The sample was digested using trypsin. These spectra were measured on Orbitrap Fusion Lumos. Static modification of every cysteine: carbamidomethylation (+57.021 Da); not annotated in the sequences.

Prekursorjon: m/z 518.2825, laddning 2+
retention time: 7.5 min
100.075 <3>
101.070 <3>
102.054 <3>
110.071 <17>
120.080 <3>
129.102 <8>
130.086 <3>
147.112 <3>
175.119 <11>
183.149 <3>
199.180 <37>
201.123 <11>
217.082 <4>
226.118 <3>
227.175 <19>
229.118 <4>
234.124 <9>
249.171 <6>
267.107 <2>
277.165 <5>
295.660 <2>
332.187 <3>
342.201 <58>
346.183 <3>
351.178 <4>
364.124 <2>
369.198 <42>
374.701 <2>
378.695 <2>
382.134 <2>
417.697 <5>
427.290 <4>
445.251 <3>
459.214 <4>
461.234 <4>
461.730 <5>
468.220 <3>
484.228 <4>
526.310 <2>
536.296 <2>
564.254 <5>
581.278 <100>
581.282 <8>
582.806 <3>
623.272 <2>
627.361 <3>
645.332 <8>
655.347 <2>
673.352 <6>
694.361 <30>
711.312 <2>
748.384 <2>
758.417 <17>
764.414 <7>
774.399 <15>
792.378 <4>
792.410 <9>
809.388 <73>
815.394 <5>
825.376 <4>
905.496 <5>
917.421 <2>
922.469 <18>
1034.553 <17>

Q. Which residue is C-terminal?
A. R = arginine.

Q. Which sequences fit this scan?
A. ILDIPDGHR
Assignment confidence: 99%

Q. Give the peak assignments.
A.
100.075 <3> n/a
101.070 <3> n/a
102.054 <3> n/a
110.071 <17> imm H
120.080 <3> n/a
129.102 <8> n/a
130.086 <3> n/a
147.112 <3> n/a
175.119 <11> y1
183.149 <3> n/a
199.180 <37> a2
201.123 <11> int(LD-CO)
217.082 <4> n/a
226.118 <3> n/a
227.175 <19> b2
229.118 <4> int(LD)
234.124 <9> n/a
249.171 <6> n/a
267.107 <2> n/a
277.165 <5> n/a
295.660 <2> n/a
332.187 <3> n/a
342.201 <58> b3
346.183 <3> n/a
351.178 <4> n/a
364.124 <2> n/a
369.198 <42> y3
374.701 <2> n/a
378.695 <2> n/a
382.134 <2> n/a
417.697 <5> n/a
427.290 <4> n/a
445.251 <3> n/a
459.214 <4> n/a
461.234 <4> n/a
461.730 <5> n/a
468.220 <3> n/a
484.228 <4> y4
526.310 <2> n/a
536.296 <2> n/a
564.254 <5> y5-NH3
581.278 <100> y5
581.282 <8> n/a
582.806 <3> n/a
623.272 <2> n/a
627.361 <3> n/a
645.332 <8> n/a
655.347 <2> n/a
673.352 <6> n/a
694.361 <30> y6
711.312 <2> n/a
748.384 <2> n/a
758.417 <17> n/a
764.414 <7> n/a
774.399 <15> n/a
792.378 <4> n/a
792.410 <9> n/a
809.388 <73> y7
815.394 <5> n/a
825.376 <4> n/a
905.496 <5> n/a
917.421 <2> n/a
922.469 <18> y8
1034.553 <17> n/a

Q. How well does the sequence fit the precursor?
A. Theoretical m/z = 518.2827, thus error = -0.4 ppm.